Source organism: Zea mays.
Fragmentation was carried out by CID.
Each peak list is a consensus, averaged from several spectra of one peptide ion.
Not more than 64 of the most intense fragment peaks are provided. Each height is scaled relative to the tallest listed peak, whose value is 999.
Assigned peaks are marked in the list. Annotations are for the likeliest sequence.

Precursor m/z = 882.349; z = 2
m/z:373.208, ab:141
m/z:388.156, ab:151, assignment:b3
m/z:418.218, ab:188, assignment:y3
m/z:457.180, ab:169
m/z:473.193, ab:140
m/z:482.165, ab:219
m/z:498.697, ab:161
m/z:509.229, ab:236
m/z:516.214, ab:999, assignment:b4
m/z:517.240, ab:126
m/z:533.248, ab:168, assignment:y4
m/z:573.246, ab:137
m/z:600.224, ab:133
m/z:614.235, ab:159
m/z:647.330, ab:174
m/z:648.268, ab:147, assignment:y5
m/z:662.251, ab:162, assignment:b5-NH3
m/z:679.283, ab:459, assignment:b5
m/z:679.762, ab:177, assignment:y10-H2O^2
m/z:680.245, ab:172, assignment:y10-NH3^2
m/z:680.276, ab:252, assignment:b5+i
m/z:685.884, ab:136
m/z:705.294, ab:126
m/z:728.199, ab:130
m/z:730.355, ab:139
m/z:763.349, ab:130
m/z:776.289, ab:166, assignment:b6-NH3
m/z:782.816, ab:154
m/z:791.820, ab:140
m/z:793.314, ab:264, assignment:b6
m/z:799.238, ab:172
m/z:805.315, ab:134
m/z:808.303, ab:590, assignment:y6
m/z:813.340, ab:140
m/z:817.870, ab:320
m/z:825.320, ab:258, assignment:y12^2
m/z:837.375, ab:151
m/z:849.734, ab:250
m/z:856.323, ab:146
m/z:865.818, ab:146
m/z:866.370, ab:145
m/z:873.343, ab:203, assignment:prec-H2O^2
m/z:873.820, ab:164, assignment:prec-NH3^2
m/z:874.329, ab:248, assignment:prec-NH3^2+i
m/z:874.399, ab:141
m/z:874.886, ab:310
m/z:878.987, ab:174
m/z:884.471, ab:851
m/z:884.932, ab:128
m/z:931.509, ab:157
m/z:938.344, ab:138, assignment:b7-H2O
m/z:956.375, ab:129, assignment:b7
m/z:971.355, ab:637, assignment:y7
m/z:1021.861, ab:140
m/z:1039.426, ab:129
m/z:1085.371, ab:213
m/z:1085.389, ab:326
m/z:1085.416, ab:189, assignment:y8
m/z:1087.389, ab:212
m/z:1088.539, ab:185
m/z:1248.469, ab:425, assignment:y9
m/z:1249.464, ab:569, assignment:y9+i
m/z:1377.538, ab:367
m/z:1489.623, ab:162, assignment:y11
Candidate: NC(cam)LQYNYC(cam)DDGWR
Confidence: confident
Competing matches: none
Modifications: carbamidomethylation on C2 and carbamidomethylation on C8; Calculated mass: 1762.6828 Da; Explained intensity: 48%; Bonds covered: 10 of 12; Residues the ladder does not order: G11-R13